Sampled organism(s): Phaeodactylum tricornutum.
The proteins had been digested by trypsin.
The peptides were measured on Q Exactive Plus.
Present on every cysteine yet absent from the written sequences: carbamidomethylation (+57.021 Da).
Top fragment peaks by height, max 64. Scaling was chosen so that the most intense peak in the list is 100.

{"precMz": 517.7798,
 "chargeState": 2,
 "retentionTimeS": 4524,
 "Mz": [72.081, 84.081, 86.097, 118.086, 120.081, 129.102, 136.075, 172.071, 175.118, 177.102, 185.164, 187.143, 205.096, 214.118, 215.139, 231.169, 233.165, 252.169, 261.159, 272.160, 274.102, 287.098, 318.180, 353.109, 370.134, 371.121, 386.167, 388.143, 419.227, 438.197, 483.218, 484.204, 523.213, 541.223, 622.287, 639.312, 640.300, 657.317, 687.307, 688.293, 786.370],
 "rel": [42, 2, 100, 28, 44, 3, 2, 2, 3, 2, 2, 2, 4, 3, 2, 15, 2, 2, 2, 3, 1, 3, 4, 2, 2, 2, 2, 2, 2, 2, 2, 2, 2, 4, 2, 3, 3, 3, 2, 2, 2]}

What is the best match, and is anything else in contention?
1. VNGDTLGFLV	high, 99%

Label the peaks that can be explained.
m/z 72.081: immonium V
m/z 86.097: immonium L/I
m/z 118.086: y1+
m/z 120.081: immonium F
m/z 172.071: internal NG
m/z 177.102: internal GF-CO
m/z 187.143: internal TL-CO
m/z 205.096: internal GF
m/z 214.118: b2+
m/z 215.139: internal TL
m/z 231.169: y2+
m/z 233.165: internal FL-CO
m/z 261.159: internal FL
m/z 272.160: internal TLG
m/z 274.102: internal GDT
m/z 287.098: internal NGD
m/z 318.180: internal LGF
m/z 386.167: b4+
m/z 388.143: internal NGDT
m/z 419.227: internal TLGF
m/z 639.312: b7-H2O+
m/z 640.300: b7-NH3+
m/z 657.317: b7+
m/z 786.370: b8-H2O+

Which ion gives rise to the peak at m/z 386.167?
The peak at m/z 386.167 is the ion b4+, which here means the first 4 residues (VNGD), charge 1+.